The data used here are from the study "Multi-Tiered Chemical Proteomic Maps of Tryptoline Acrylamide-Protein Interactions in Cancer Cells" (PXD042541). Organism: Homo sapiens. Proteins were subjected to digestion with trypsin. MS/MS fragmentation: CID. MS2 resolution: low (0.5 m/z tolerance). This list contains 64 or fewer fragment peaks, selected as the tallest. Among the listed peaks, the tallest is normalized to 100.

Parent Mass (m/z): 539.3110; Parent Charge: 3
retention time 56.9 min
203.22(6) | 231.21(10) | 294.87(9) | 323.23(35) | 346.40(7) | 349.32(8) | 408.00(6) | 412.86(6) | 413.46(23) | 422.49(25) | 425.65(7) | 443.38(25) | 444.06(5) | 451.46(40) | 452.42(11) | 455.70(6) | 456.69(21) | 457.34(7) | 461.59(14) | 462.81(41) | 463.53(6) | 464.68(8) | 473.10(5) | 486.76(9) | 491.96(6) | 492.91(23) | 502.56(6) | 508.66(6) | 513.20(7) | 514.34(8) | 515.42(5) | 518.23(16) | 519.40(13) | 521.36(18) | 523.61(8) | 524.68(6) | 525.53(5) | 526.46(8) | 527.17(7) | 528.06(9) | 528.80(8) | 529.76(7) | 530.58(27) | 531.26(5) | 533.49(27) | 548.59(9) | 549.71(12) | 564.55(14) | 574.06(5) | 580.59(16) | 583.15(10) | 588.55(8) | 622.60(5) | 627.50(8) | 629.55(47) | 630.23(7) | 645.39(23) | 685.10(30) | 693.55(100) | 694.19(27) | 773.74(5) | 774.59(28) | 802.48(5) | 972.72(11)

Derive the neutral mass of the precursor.
Neutral mass: 1614.911 Da; formula: (m/z − 1.00728) × 3.

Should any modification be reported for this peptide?
Yes, it is modified: carbamidomethylation on C4 and a TMTpro tag on K11.

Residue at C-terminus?
Lysine, K.

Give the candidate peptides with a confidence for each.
{"TEQC[Carbamidomethyl]LVALLHK[TMTpro]": "near certain"}

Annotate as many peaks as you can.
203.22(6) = a(2) | 231.21(10) = b(2) | 294.87(9) = y(2)++ | 323.23(35) = ? | 346.40(7) = ? | 349.32(8) = ? | 408.00(6) = y(4)++ | 412.86(6) = ? | 413.46(23) = ? | 422.49(25) = ? | 425.65(7) = ? | 443.38(25) = y(5)++ | 444.06(5) = ? | 451.46(40) = y(1) | 452.42(11) = y(1) 13C | 455.70(6) = ? | 456.69(21) = ? | 457.34(7) = ? | 461.59(14) = ? | 462.81(41) = y(9)+++ | 463.53(6) = ? | 464.68(8) = ? | 473.10(5) = ? | 486.76(9) = ? | 491.96(6) = ? | 492.91(23) = y(6)++ | 502.56(6) = ? | 508.66(6) = ? | 513.20(7) = ? | 514.34(8) = ? | 515.42(5) = ? | 518.23(16) = ? | 519.40(13) = ? | 521.36(18) = ? | 523.61(8) = ? | 524.68(6) = ? | 525.53(5) = ? | 526.46(8) = ? | 527.17(7) = ? | 528.06(9) = ? | 528.80(8) = ? | 529.76(7) = ? | 530.58(27) = ? | 531.26(5) = ? | 533.49(27) = parent-H2O+++ | 548.59(9) = ? | 549.71(12) = y(7)++ | 564.55(14) = ? | 574.06(5) = ? | 580.59(16) = ? | 583.15(10) = ? | 588.55(8) = y(2) | 622.60(5) = ? | 627.50(8) = ? | 629.55(47) = y(8)++ | 630.23(7) = ? | 645.39(23) = ? | 685.10(30) = ? | 693.55(100) = y(9)++ | 694.19(27) = ? | 773.74(5) = ? | 774.59(28) = ? | 802.48(5) = b(7) | 972.72(11) = ?

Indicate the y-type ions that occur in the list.
y1, y2, y4, y5, y6, y7, y8 and y9.

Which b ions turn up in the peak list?
b2 and b7.

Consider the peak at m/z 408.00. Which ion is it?
The ion y(4)++ gives the peak at m/z 408.00; it corresponds to the last 4 residues (LLHK), charge 2+.

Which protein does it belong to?
Tyrosine-protein kinase BAZ1B (BAZ1B, Q9UIG0), residues 1432 to 1442.